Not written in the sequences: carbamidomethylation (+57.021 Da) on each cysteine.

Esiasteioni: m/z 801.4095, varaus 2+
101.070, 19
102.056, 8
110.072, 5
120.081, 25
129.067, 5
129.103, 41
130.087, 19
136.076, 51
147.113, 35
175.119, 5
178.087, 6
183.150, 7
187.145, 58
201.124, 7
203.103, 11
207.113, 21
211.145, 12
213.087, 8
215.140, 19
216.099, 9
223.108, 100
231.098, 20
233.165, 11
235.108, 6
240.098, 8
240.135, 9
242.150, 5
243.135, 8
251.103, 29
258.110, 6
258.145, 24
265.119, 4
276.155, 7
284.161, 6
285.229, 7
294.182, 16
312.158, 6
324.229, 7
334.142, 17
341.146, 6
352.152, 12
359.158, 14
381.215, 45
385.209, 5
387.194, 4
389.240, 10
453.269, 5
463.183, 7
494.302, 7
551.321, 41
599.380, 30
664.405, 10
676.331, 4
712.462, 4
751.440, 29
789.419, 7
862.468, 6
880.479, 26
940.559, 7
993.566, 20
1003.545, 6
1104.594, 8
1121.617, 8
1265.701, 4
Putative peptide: SYTEQLESIGISFK - 99%
Modifications: none | Share of listed intensity explained: 74% | Bond coverage: 12 of 13 | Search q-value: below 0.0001 | Protein: Flavodoxin-like domain-containing protein (HMPREF9195_01454, A0AA87NLP7) | Location: 61-74 | Measured neutral mass: 1600.804 Da
Peak annotations:
- 223.108: a2
- 136.076: imm Y
- 381.215: y3
- 129.103: y1-18
- 551.321: y5
- 147.113: y1
- 251.103: b2
- 751.440: y7
- 880.479: y8
- 120.081: imm F
- 258.145: internal SIG
- 207.113: internal SF-28
- 231.098: internal TE
- 993.566: y9
- 130.087: y1-17
- 215.140: internal LE-28
- 334.142: b3-18
- 294.182: y2
- 359.158: internal TEQ
- 352.152: b3
- 203.103: internal TE-28
- 664.405: y6
- 240.135: internal SIG-18
- 213.087: internal TE-18
- 240.098: internal EQ-18
- 102.056: imm E
- 1121.617: y10
- 1104.594: y10-17
- 243.135: internal LE
- 494.302: y4
- 201.124: internal SI
- 463.183: b4-18
- 258.110: internal EQ
- 862.468: y8-18
- 341.146: internal TEQ-18
- 235.108: internal SF
- 242.150: internal QL
- 265.119: internal YT

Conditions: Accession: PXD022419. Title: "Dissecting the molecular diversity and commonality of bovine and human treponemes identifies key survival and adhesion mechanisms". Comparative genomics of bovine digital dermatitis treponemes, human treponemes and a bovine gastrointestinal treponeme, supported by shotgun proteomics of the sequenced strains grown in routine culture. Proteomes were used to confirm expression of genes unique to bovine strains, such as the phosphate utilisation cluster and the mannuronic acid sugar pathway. The sample: material: cell pellet. The digestion used trypsin. Measurements were performed with Q Exactive as the instrument.